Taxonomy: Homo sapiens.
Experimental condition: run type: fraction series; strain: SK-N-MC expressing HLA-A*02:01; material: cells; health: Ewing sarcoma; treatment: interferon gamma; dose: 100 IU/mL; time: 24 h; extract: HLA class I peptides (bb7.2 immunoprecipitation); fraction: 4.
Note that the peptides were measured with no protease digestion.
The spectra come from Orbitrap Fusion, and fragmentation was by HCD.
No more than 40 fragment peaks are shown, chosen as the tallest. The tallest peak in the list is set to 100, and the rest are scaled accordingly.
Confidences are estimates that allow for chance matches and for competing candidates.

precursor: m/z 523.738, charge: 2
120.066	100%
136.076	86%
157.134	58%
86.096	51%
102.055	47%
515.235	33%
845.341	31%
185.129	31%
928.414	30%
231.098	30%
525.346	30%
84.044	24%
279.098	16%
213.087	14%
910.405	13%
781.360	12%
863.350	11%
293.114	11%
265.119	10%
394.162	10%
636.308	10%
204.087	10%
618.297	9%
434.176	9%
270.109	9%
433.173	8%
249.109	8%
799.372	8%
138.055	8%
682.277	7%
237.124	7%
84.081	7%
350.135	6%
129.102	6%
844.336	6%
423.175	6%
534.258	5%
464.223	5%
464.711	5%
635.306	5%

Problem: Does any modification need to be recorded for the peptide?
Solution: No, none to report.

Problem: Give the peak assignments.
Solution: 84.044 is immonium E-H2O, 86.096 is immonium L/I, 102.055 is y1-H2O, 120.066 is y1, 136.076 is immonium Y, 157.134 is a2, 185.129 is b2, 231.098 is y2-H2O, 237.124 is internal-TY-CO, 249.109 is y2, 265.119 is internal-TY, 279.098 is internal-YD, 293.114 is internal-YE, 350.135 is internal-YDA, 394.162 is y3-H2O, 534.258 is b5, 635.306 is b6, 844.336 is y7-H2O

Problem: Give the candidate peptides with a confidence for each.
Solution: ALYDATYET [99%]

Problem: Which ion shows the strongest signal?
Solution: The signal at m/z 120.066 is annotated y1: the last residue (T), charge 1+.

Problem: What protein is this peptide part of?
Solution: Cofilin-1 (CFL1, P23528), residues 83 to 91 (not unique: other genes encoding it, 1).

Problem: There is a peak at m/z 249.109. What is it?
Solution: What appears at m/z 249.109 is y2, namely the last 2 residues (ET), charge 1+.

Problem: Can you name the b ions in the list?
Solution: b2, b5 and b6.